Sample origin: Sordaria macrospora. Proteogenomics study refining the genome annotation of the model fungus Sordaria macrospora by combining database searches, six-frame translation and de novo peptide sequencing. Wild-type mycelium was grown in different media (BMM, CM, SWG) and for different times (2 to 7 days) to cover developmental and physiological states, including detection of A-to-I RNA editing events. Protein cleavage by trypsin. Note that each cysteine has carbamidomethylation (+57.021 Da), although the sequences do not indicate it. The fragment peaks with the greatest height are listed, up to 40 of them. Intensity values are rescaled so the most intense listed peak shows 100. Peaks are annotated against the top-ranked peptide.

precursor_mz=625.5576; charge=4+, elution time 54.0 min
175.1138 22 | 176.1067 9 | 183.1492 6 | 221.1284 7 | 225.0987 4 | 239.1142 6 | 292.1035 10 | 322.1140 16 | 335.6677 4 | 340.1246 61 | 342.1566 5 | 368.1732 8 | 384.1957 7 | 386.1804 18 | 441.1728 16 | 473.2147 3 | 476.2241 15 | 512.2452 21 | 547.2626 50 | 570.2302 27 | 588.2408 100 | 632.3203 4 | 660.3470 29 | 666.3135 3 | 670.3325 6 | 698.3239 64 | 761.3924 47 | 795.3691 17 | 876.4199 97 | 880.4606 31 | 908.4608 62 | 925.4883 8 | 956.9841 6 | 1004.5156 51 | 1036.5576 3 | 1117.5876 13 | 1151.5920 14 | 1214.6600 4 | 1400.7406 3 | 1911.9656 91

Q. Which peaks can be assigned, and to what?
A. 476.2241 = y_3, 547.2626 = y_4, 660.3470 = y_5, 761.3924 = y_6, 876.4199 = y_7, 1004.5156 = y_8, 1117.5876 = y_9, 1214.6600 = y_10, 1400.7406 = y_11, 1911.9656 = y_15, 386.1804 = b_3, 473.2147 = b_4, 588.2408 = b_5, 368.1732 = b_3-H2O, 570.2302 = b_5-H2O, 221.1284 = a_2, 225.0987 = int(HS), 239.1142 = int(TH), 322.1140 = int(HSD-H2O), 340.1246 = int(HSD), 441.1728 = int(THSD), 512.2452 = int(PREE), 698.3239 = int(PREEW)

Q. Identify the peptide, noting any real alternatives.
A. FTHSDPREEWPLKDTLAWDR
How sure: 0.98

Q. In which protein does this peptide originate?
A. Amidase domain-containing protein (SMACR_00502, A0A8S9A442), residues 403 to 422.

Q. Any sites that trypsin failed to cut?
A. Total missed: 2 (after R7 and K13).